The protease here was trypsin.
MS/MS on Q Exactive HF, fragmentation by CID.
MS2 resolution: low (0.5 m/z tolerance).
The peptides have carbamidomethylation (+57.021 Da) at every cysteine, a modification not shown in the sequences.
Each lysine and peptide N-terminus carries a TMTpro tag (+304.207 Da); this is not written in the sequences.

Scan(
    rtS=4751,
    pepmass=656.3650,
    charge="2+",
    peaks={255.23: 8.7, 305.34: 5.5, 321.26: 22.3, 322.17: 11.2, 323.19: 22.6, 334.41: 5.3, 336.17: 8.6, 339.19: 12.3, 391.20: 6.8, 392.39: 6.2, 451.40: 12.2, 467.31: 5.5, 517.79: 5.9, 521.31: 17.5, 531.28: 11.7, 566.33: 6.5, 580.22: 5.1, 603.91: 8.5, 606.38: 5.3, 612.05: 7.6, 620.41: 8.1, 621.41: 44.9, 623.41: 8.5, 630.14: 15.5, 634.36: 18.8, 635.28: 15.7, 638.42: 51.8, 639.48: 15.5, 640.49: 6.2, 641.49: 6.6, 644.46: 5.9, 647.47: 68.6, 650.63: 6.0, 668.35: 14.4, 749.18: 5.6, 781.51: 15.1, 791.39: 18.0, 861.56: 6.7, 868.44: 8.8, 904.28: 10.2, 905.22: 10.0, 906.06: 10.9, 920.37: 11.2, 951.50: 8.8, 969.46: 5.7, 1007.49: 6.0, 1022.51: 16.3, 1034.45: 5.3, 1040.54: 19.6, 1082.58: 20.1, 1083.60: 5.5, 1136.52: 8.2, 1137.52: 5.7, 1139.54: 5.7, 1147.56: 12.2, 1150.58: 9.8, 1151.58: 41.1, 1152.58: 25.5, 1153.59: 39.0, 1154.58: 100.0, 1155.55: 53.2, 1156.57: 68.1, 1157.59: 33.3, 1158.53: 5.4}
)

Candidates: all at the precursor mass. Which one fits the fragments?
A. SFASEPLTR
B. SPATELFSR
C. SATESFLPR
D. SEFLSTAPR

Answer: D
b and y ions that find a matching peak: 3 for A, 3 for B, 4 for C and 12 for D.

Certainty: almost certain, 99%
Assignments: 531.28 = y5, 644.46 = y6, 791.39 = y7, 920.37 = y8, 521.31 = b2, 668.35 = b3, 781.51 = b4, 868.44 = b5, 969.46 = b6, 1040.54 = b7, 255.23 = y2-NH3, 951.50 = b6-H2O, 1022.51 = b7-H2O, 647.47 = p-H2O^2